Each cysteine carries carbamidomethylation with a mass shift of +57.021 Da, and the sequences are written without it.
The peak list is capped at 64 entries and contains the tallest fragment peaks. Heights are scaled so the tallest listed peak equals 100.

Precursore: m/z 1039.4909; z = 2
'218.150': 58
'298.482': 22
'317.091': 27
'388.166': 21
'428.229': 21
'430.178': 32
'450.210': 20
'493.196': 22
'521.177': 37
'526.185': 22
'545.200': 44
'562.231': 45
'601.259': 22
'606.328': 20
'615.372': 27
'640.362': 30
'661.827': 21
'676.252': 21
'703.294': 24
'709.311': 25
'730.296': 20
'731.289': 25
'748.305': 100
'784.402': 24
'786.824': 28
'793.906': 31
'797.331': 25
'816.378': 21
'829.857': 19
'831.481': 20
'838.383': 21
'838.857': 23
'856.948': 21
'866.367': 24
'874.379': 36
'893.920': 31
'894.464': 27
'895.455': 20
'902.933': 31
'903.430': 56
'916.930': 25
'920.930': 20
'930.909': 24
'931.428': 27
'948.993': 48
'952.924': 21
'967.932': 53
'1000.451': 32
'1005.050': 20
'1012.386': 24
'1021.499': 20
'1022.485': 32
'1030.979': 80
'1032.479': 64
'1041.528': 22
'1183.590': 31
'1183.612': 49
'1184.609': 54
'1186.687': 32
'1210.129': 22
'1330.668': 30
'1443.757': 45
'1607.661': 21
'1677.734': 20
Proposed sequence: WSSCNIFSTQDHAAAAIAK (prob. 99%)
Elemental formula: C90H136N26O29S
Precursor mass error: -0.7 ppm
Share of listed intensity explained: 39%
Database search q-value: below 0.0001
Order not fixed by the main ion series: W1-S2, S3-C4, S8-H12, A18-K19
Peak annotations: 218.150 y2, 388.166 internal CNI, 521.177 b4, 615.372 y7, 730.296 b6-H2O, 731.289 b6-NH3, 748.305 b6, 829.857 b15-H2O++, 838.857 b15++, 874.379 b16++, 893.920 y17-H2O++, 902.933 y17++, 903.430 y17++ isotope, 930.909 b17++, 1030.979 precursor-NH3++, 1183.612 y12, 1184.609 y12 isotope, 1330.668 y13, 1443.757 y14

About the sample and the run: In terms of species, the sample is from Mus musculus. The digestion used trypsin. The data come from timsTOF Pro 2.